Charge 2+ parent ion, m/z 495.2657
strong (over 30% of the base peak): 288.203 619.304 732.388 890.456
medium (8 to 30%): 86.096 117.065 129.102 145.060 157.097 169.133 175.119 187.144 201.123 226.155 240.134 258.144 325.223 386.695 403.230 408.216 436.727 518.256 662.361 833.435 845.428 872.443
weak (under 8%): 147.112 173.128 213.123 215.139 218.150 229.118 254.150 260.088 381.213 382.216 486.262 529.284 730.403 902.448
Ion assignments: {"y1": 175.119, "y2": 288.203, "y3": 403.230, "y4": 518.256, "y5": 619.304, "y6": 732.388, "y7": 833.435, "y8": 890.456, "b2": 157.097, "b3": 258.144, "y7-H2O(2+)": 408.216, "y8-H2O": 872.443, "y8-H2O(2+)": 436.727, "b3-H2O": 240.134, "a2": 129.102, "parent-H2O(2+)": 486.262, "int TI-CO": 187.144, "int DL-CO": 201.123, "int TI": 215.139, "int DL": 229.118, "imm L/I": 86.096}
Peptide: VGTITDDLR (0.99)
Modified residues: none
Formula: C41H72N12O16
Monoisotopic mass: 988.5189 Da
Mass error: -2.1 ppm
Backbone bonds with an ion: 8 of 8
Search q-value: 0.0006
Measured neutral mass: 988.517 Da
Peptide ends: one end was not made by the enzyme
Order not shown by the fragments: none

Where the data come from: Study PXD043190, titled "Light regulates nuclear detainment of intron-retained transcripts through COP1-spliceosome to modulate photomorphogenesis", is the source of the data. Sample origin: Arabidopsis thaliana. Sample details: genotype: DCS2 overexpression (YFP tag); treatment: immunoprecipitation bait DCS2 (YFP tag). The peptides come from proteins digested with trypsin. Which instrument and fragmentation? Orbitrap Fusion and HCD.